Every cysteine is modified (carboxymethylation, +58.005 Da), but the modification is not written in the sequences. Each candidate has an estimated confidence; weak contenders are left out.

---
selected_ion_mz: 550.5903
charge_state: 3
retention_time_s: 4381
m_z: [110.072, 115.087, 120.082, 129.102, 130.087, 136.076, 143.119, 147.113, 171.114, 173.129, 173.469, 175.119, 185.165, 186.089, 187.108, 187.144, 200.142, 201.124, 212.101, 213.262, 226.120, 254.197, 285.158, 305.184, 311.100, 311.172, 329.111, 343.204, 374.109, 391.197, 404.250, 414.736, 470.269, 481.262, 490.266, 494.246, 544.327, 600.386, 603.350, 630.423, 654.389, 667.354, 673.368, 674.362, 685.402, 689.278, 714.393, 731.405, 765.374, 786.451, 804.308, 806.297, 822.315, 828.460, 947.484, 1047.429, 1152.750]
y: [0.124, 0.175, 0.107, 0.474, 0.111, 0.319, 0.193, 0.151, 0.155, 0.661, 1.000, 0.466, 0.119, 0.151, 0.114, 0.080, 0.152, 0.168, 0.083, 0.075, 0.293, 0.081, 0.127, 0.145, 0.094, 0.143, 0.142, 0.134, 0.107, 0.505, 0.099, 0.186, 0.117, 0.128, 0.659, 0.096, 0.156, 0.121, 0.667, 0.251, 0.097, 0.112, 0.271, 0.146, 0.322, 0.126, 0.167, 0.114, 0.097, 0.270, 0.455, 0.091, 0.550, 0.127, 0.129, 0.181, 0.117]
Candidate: EYRPCDPQLVSER [high]
Mods: only the fixed ones
Formula: C69H108N20O25S
Theoretical neutral mass: 1648.7515 Da
Precursor error: -1.5 ppm
Intensity explained: 35%
Bond coverage: 6 of 12
Protein match: Spectrin beta chain, non-erythrocytic 2 (SPTBN2, O15020)
Species: Homo sapiens
Observed mass: 1648.749 Da
Stretches of unproven order: E1-D6, S11-E12
Peaks accounted for: imm Y = 136.076 | y1 = 175.119 | y3 = 391.197 | y7^2 = 414.736 | y4 = 490.266 | y5 = 603.350 | b5-18 = 689.278 | y6 = 731.405 | b6-18 = 804.308 | b6 = 822.315 | y7 = 828.460 | b8 = 1047.429

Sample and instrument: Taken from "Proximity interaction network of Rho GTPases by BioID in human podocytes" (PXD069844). The origin of the sample is Homo sapiens. Sample details: material: immortalized podocytes, streptavidin pulldown; treatment: BioID bait Rac1; genotype: wild type. Digested with trypsin. MS used: Orbitrap Fusion.